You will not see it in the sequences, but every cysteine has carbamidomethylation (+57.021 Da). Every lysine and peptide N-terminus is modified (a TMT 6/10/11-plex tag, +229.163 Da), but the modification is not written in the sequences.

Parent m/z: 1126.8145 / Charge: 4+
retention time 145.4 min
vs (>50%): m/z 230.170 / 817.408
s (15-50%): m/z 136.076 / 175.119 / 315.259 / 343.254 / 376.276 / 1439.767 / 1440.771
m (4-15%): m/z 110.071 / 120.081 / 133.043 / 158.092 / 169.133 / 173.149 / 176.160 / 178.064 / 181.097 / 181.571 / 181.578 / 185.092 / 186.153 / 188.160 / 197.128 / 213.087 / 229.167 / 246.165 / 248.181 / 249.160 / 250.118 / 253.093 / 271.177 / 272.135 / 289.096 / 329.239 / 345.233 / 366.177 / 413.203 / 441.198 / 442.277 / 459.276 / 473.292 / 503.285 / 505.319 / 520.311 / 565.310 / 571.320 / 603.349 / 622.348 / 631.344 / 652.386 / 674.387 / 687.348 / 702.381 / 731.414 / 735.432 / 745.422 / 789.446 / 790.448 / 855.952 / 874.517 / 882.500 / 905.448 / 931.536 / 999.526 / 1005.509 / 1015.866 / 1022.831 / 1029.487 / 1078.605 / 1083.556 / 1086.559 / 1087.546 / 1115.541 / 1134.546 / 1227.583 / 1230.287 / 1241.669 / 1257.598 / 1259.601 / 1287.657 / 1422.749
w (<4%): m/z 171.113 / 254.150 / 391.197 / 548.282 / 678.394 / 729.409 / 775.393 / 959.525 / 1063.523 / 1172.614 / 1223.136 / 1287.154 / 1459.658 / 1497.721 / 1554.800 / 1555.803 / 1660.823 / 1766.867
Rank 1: LCQADPDLDSDKDETGAYLIDRDPTYFGPVLNYLR (99%)
Chemical formula: C194[13C]8H309N47[15N]2O65S; Precursor error: -0.5 ppm; Bond coverage: 19 of 34; From protein: BTB/POZ domain-containing protein KCTD5 (Kctd5, Q8VC57); Protein's organism: Mus musculus; Neutral mass: 4503.229 Da; Residues whose order the peaks leave open: P6-D7, L8-D9, S10-D11, K12-D13, E14-D21, P24-T25, P29-V30, N32-L34
Peak annotations:
y1 175.119
y4 565.310
y5 678.394
y7 874.517
y8 931.536
y9 1078.605
y10 1241.669
y12 1439.767
y13 1554.800
y14^2 855.952
y22^2 1287.154
y24^3 1015.866
b1 343.254
b2 503.285
b3 631.344
b4 702.381
b5 817.408
b7 1029.487
b9 1257.598
b11 1459.658
y1-NH3 158.092
y2-NH3 271.177
y4-NH3 548.282
y12-NH3 1422.749
a1 315.259
a3 603.349
a4 674.387
GPV internal 254.150
LNY internal 391.197
DPDL internal 441.198
F immonium 120.081
C(cam) immonium 133.043
Y immonium 136.076
cleaved tag 230.170
y22^2 iso1 1287.657
y12 iso1 1440.771
y13 iso1 1555.803

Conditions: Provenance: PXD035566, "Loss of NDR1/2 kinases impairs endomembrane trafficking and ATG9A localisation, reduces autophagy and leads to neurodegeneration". Sample species: Mus musculus. Experimental condition: strain: C57BL/6J background; material: hippocampus; time: postnatal day 20; extract: total proteome (phospho-enrichment flow-through), high-pH reversed-phase fraction; tmt mix: 5 control and 5 Ndr1/2 double knockout hippocampi; fraction: high-pH fraction 4. Digestion enzyme: trypsin. Note that the data were acquired on Orbitrap Eclipse with HCD fragmentation.